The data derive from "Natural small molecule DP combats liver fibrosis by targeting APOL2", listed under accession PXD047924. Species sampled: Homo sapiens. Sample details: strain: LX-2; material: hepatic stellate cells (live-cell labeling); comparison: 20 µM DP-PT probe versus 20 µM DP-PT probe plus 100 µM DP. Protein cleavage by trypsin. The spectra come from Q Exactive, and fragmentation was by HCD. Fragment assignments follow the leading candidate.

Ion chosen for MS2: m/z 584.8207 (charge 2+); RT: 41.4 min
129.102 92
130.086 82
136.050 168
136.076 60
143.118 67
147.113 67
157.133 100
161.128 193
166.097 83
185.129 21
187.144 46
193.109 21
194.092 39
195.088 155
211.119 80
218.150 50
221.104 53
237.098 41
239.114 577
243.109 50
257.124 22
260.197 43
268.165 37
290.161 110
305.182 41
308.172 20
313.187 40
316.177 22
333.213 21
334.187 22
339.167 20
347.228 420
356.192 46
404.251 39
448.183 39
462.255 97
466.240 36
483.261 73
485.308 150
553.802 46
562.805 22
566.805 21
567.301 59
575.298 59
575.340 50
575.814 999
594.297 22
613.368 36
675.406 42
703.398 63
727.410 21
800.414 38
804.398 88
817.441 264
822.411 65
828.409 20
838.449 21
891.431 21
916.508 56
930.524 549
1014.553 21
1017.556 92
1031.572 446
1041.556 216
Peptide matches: unidentified
Measured neutral mass: 1167.627 Da